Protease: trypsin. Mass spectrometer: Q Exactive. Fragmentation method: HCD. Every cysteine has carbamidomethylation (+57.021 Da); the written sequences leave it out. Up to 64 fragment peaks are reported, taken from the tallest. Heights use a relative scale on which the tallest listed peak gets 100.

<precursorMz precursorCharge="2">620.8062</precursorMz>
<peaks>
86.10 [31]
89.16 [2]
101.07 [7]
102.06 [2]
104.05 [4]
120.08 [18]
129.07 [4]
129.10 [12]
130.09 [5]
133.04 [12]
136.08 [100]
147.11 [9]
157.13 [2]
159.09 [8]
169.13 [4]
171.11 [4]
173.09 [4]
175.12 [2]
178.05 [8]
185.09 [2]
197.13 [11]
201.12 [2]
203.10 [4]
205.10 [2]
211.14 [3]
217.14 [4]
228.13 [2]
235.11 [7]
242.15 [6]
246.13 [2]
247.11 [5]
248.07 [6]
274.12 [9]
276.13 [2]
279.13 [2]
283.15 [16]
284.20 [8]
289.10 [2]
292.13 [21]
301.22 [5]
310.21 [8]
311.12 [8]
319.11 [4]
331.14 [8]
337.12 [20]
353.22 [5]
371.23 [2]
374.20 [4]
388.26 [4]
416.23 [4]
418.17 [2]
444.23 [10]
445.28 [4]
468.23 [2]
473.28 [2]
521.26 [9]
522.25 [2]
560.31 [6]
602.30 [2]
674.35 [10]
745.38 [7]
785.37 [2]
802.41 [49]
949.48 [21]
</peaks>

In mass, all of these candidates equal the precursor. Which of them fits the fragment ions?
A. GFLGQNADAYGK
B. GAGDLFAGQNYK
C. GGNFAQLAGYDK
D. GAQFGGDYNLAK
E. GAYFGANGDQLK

Pick E, GAYFGANGDQLK. b and y ions matched to peaks: 2 for A, 2 for B, 1 for C, 3 for D and 9 for E.

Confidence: almost certain
Peaks accounted for: immonium L/I = 86.10; a2 = 101.07; immonium F = 120.08; b2 = 129.07; y1-18 = 129.10; y1-17 = 130.09; immonium Y = 136.08; y1 = 147.11; internal-FG = 205.10; internal-AY = 235.11; internal-QL = 242.15; b3-18 = 274.12; internal-FGA = 276.13; b3 = 292.13; y3-17 = 371.23; y3 = 388.26; y5 = 560.31; y6 = 674.35; y7 = 745.38; y8-17 = 785.37; y8 = 802.41; y9 = 949.48